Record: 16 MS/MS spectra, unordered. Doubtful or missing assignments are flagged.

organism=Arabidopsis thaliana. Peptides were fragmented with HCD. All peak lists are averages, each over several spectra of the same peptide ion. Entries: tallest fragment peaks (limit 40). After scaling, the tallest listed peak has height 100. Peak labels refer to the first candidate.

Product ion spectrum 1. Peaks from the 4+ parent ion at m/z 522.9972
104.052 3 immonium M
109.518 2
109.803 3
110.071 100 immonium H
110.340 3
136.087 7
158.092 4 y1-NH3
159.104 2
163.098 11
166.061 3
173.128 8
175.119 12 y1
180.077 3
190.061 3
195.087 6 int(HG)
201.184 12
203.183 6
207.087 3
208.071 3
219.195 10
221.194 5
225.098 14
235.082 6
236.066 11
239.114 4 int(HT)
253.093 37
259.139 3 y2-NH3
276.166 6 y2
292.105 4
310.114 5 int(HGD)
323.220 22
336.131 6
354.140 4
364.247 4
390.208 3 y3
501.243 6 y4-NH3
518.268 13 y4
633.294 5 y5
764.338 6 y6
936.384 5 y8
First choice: [iTRAQ8plex]-DHTVSATHGDMDQNTR, 90%
Matched intensity: 48%

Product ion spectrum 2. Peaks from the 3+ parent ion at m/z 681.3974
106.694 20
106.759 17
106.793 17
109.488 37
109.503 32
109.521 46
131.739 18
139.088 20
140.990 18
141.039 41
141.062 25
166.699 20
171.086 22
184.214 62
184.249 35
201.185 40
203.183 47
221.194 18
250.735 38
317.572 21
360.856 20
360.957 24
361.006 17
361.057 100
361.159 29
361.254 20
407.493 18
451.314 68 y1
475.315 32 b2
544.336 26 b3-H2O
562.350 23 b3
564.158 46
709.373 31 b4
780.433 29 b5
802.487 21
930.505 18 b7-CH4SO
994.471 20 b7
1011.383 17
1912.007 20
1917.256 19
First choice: [iTRAQ8plex]-GISM[Oxidation]AVDAVVTNLK[iTRAQ8plex], 90%
Matched intensity: 21%

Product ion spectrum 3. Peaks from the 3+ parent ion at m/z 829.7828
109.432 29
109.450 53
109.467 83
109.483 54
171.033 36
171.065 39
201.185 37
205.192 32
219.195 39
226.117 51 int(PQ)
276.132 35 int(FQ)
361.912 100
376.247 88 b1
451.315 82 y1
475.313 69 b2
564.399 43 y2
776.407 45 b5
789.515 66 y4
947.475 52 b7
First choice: [iTRAQ8plex]-AVGEDGNTFQFEVPQIK[iTRAQ8plex], 90%
Matched intensity: 51%

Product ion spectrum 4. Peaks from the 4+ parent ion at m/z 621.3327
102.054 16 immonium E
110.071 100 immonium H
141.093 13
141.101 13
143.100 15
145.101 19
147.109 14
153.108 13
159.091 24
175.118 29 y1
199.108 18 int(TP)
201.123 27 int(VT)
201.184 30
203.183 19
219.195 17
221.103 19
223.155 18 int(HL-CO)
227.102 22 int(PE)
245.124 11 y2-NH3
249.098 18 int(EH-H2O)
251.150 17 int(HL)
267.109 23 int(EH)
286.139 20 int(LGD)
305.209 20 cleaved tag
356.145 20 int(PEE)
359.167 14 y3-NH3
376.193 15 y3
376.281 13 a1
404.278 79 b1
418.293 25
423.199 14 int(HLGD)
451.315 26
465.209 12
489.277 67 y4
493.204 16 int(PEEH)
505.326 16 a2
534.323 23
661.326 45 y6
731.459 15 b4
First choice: [iTRAQ8plex]-VEVVTPEEHLGDVIGDLNSR, 90%
Matched intensity: 70%

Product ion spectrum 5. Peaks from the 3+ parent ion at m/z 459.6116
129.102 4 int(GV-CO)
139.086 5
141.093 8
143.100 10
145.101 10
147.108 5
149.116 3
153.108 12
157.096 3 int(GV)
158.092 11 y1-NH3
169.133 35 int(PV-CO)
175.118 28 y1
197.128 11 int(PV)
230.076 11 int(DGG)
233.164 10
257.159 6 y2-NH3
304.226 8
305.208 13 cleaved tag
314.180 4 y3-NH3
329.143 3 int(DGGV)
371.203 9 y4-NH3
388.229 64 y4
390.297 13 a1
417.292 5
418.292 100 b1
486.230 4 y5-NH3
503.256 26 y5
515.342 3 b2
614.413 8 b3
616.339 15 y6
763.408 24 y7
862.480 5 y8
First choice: [iTRAQ8plex]-IPVFLDGGVR, 99%
Matched intensity: 84%

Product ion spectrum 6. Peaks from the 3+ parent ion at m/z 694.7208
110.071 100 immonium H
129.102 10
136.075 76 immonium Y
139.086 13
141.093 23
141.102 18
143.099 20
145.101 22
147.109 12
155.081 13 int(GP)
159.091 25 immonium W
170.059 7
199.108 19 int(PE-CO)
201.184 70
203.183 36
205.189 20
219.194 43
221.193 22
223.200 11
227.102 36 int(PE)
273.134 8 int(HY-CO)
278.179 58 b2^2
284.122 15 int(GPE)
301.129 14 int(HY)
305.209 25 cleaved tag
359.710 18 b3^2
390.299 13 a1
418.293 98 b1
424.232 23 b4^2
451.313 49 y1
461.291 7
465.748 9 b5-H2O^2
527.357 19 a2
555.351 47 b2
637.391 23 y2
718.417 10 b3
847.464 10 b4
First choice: [iTRAQ8plex]-IHYETTGPEIWK[iTRAQ8plex], 99%
Matched intensity: 68%

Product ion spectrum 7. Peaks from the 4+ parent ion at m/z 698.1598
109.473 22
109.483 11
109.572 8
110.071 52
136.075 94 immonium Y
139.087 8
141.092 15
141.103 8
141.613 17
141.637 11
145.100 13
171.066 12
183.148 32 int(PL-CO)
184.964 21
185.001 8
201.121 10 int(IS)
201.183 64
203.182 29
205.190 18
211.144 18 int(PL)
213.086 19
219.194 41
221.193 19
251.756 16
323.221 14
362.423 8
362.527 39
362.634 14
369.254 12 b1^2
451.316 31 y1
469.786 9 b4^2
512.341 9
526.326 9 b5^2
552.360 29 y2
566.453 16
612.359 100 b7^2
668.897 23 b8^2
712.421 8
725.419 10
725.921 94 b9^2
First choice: [iTRAQ8plex]-K[iTRAQ8plex]SGGLGDLNYPLISDVTK[iTRAQ8plex], 45%; alternatively [iTRAQ8plex]-K[iTRAQ8plex]SGGLGDLNYPLVSDITK[iTRAQ8plex], 45%

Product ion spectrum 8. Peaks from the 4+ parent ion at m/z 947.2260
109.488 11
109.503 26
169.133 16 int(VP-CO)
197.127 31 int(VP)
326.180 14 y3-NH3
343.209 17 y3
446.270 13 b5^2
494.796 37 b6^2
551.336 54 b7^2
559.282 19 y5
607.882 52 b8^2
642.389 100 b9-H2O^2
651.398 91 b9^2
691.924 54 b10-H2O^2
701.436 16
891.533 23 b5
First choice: [iTRAQ8plex]-YRPAVPILSVVVPVMTTDSFDWSC[Carbamidomethyl]SDESPAR, 60%

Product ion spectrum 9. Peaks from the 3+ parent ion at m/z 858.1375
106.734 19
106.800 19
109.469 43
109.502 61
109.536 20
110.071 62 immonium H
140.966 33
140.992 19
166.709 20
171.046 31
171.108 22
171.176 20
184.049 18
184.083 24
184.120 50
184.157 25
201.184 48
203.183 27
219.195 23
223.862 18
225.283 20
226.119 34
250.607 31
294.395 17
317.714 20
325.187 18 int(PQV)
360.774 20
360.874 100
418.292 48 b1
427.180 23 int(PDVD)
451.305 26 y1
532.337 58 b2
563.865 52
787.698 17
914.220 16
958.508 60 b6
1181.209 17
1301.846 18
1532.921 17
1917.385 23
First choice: [iTRAQ8plex]-INPDVDPQVHPYVATGNK[iTRAQ8plex], 60%

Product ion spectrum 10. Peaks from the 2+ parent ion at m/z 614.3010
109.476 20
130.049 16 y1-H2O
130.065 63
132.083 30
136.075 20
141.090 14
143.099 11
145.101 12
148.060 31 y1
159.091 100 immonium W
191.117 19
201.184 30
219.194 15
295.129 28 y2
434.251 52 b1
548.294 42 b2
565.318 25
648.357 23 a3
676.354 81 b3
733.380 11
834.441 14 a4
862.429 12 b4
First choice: [iTRAQ8plex]-ENQWAFE, 99%
Matched intensity: 60%

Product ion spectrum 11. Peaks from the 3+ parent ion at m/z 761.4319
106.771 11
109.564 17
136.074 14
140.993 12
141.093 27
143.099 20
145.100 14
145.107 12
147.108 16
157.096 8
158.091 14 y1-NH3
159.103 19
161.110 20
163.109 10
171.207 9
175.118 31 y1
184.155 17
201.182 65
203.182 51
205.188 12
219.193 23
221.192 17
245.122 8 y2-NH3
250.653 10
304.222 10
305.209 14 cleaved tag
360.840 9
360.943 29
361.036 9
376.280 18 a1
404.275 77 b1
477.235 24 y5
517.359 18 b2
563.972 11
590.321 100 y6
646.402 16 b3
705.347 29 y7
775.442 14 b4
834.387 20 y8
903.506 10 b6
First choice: [iTRAQ8plex]-VLEEAGLK[iTRAQ8plex]EDIGSASR, 99%
Matched intensity: 46%

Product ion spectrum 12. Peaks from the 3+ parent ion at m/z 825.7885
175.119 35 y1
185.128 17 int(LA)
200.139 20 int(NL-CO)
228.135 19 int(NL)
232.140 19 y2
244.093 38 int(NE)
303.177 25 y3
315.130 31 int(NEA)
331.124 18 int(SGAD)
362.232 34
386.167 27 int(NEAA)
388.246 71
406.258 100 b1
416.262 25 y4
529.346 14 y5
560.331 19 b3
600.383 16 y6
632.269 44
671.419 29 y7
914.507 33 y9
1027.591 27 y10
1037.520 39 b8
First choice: [iTRAQ8plex]-TPGFSGADLANLLNEAAILAGR, 99%
Matched intensity: 79%

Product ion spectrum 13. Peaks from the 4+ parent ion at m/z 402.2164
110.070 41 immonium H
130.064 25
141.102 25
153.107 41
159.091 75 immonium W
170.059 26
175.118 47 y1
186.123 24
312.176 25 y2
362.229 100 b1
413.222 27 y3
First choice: [iTRAQ8plex]-GLNVWDGFTHR, 90%
Matched intensity: 69%

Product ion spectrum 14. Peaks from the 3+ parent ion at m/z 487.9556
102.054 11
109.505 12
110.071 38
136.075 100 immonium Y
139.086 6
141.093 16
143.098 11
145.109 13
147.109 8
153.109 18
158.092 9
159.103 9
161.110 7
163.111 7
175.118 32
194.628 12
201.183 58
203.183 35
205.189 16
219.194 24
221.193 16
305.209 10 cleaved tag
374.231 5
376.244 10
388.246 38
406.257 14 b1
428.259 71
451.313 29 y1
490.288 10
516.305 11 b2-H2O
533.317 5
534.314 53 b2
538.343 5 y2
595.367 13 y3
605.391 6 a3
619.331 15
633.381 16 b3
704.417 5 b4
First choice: [iTRAQ8plex]-TQVAYGSK[iTRAQ8plex], 99%
Matched intensity: 34%

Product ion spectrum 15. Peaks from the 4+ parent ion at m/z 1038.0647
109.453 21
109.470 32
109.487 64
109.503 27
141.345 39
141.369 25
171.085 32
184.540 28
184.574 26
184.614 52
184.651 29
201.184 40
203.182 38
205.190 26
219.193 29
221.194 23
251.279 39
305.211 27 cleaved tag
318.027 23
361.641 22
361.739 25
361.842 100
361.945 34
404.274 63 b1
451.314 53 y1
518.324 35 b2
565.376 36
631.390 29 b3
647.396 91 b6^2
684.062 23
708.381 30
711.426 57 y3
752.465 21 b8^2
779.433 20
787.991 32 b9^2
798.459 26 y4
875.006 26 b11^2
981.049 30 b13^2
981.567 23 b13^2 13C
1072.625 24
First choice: [iTRAQ8plex]-VNITEK[iTRAQ8plex]PIASSPDLSVLQSEDSAFVDSPYK[iTRAQ8plex], 90%
Matched intensity: 36%

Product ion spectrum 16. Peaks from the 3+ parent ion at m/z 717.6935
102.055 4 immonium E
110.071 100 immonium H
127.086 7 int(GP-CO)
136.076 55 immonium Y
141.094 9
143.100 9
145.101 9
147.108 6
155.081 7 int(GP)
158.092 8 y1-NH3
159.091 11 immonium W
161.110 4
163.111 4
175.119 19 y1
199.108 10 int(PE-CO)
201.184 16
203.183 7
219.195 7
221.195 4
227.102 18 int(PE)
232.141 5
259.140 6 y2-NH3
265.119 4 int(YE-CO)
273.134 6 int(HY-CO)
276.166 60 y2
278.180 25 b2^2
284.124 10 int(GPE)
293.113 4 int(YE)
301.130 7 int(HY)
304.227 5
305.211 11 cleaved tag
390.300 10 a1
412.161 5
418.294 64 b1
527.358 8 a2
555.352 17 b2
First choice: [iTRAQ8plex]-IHYETTGPEIWEDTR, 90%
Matched intensity: 84%